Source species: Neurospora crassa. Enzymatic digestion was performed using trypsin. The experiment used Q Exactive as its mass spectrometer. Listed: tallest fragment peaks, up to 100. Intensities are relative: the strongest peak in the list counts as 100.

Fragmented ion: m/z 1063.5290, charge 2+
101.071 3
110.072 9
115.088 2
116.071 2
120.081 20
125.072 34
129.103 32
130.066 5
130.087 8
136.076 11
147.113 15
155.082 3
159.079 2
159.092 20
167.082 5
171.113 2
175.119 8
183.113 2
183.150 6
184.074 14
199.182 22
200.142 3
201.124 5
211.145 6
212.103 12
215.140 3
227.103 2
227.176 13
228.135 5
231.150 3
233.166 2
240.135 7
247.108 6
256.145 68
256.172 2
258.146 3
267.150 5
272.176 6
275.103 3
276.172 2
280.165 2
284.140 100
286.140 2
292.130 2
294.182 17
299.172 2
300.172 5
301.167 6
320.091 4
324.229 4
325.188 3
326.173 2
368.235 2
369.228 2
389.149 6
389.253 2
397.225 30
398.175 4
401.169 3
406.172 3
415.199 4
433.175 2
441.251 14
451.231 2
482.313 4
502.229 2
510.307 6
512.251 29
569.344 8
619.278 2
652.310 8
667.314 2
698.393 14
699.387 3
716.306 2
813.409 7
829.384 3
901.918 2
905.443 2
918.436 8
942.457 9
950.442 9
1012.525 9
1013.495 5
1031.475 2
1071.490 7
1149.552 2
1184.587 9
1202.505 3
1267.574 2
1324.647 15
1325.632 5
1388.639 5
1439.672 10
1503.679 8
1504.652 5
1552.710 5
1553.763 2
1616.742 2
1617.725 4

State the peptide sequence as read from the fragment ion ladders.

The uncharged mass of the precursor at m/z 1063.5290 (2+) is 2125.043 Da.

y fragments, read from the C-terminus, starting with one water and one proton (19.018):
y1 147.113: +128.095 = K
y2 294.182: +147.069 = F
y3 441.251: +147.069 = F
y4 569.344: +128.093 = K
y5 698.393: +129.049 = E
y6 813.409: +115.016 = D
y8 1071.490: +258.081 = maybe E + E
y 1388.639: +317.149 = an open gap
y 1503.679: +115.040 = D
From the last y ion to the whole peptide (MH+): 622.37 = an open gap

Stepping through the b ions from the N-terminus, beginning from a proton (1.007):
b2 227.176: +226.169 = maybe L/I + L/I
b3 324.229: +97.053 = P
b4 510.307: +186.078 = W
b 942.457: +432.150 = an open gap
b 1184.587: +242.130 = possibly E + L/I, or K + N

b 510.307 plus y 1503.679 differs from the neutral mass plus two protons by 113.07 = L/I
b 942.457 plus y 1388.639 differs from the neutral mass plus two protons by 204.04 = possibly G + M(+15.99)
b 942.457 plus y 1071.490 differs from the neutral mass plus two protons by 113.11 = L/I
b 1184.587 plus y 1071.490 differs from the neutral mass plus two protons by 129.02 = E
b 1184.587 plus y 813.409 differs from the neutral mass plus two protons by 129.06 = E

Sequence with mass gaps: (226.169 Da)PWLD(204.04 Da)LEEDEKFFK. I and L are not distinguished.

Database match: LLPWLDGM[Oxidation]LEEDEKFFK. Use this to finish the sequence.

226.169 = LL (calculated 226.168)
204.04 = GM[Oxidation] (calculated 204.057)
Its calculated mass is 2125.044 Da, and the precursor gives 2125.043.

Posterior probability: 0.99
Matched peaks: [(120.081, "immonium F"), (129.103, "y1-H2O"), (130.087, "y1-NH3"), (147.113, "y1"), (159.092, "immonium W"), (199.182, "a2"), (227.176, "b2"), (276.172, "y2-H2O"), (286.140, "internal-LDG"), (294.182, "y2"), (320.091, "internal-DGM[Oxidation]"), (324.229, "b3"), (397.225, "internal-LPW"), (415.199, "internal-WLD"), (433.175, "internal-LDGM[Oxidation]"), (441.251, "y3"), (482.313, "a4"), (510.307, "b4"), (512.251, "internal-PWLD"), (569.344, "y4"), (698.393, "y5"), (716.306, "internal-PWLDGM[Oxidation]"), (813.409, "y6"), (901.918, "y14++"), (942.457, "b8"), (950.442, "y15++"), (1071.490, "y8"), (1184.587, "b10"), (1324.647, "y11-CH4SO"), (1388.639, "y11"), (1439.672, "y12-CH4SO"), (1503.679, "y12"), (1616.742, "y13")]